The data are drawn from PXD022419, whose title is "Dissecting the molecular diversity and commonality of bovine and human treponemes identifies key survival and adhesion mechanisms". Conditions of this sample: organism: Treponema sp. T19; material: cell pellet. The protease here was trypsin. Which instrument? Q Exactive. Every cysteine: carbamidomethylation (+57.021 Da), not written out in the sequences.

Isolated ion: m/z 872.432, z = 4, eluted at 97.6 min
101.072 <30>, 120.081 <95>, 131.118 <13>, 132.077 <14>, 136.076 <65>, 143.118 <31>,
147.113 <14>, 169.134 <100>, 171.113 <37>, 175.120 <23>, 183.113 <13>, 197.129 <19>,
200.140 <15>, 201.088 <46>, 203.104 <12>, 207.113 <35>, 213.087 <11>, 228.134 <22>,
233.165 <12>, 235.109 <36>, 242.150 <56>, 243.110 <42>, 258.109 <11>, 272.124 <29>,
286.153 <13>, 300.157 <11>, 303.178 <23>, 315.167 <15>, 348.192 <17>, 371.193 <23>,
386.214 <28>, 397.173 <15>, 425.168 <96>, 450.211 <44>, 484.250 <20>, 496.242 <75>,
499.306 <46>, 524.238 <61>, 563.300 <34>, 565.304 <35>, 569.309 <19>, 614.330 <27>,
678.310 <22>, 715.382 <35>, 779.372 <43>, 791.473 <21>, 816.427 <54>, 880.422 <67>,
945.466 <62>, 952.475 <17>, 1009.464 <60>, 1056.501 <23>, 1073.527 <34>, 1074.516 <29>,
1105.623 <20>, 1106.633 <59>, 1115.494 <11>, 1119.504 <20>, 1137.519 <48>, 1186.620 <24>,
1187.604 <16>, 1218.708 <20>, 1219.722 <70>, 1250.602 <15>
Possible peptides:
  GLNQASTNASNGISFIQVAEAYLQETTDIM[Oxidation]QR (prob. 90%)
PTMs: oxidation on M30
Cleavages seen: 12 of 31
Protein: Flagellin (HMPREF9195_00384, A0AA87NTH9)
Residues: 58-89
Precursor neutral mass: 3485.699 Da
Annotated peaks:
- 101.072: immonium Q
- 120.081: immonium F
- 136.076: immonium Y
- 143.118: a(2)
- 171.113: b(2)
- 175.120: y(1)
- 272.124: int(AEA)
- 286.153: y(2)-NH3
- 300.157: int(VAE)
- 303.178: y(2)
- 348.192: int(ISF)
- 371.193: int(LQE)
- 386.214: y(3)-CH4SO
- 450.211: y(3)
- 484.250: b(5)
- 563.300: y(4)
- 614.330: y(5)-CH4SO
- 779.372: y(6)
- 816.427: y(7)-CH4SO
- 880.422: y(7)
- 945.466: y(8)-CH4SO
- 1009.464: y(8)
- 1073.527: y(9)-CH4SO
- 1115.494: b(12)
- 1119.504: y(9)-H2O
- 1137.519: y(9)
- 1250.602: y(10)